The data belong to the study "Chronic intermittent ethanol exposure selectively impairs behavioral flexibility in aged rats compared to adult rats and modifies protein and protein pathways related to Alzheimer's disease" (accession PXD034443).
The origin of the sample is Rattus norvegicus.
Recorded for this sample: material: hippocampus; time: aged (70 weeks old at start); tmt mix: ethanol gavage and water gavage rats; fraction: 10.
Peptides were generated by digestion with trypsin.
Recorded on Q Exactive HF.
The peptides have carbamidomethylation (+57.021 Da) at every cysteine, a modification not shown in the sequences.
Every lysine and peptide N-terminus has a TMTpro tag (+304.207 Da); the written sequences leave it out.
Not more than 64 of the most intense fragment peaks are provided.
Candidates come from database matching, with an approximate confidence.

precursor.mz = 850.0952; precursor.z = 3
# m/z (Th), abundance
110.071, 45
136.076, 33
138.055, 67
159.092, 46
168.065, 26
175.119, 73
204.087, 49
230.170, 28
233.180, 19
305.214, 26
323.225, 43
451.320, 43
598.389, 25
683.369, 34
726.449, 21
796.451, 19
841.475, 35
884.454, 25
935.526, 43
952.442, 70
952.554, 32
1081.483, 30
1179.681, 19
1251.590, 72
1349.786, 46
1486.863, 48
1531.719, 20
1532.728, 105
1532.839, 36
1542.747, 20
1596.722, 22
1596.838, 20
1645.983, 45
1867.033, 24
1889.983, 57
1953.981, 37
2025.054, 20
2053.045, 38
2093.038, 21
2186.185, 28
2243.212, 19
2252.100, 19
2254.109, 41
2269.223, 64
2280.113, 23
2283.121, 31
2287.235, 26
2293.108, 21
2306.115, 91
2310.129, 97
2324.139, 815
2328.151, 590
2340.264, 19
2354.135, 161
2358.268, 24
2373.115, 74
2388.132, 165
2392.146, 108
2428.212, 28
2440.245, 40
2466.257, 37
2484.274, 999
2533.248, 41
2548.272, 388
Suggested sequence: SYQLRPGTM[Oxidation]IEWGNYWAR
ID confidence: probable, 90%
Error: -0.6 ppm
Share of listed intensity explained: 21%
Backbone bonds with an ion: 7 of 17
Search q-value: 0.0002
Interpreted peaks:
y1 175.12
y7 952.44
y8 1081.48
y13 1596.72
b3 683.37
b4 796.45
b5 952.55
b11 1596.84
b14 1953.98
y13-CH4SO 1532.73
y17-CH4SO 2093.04
b5-NH3 935.53
b11-CH4SO 1532.84
b14-CH4SO 1889.98
b15-CH4SO 2053.05
p 2548.27
imm(Y) 136.08
imm(W) 159.09
intact tag 305.21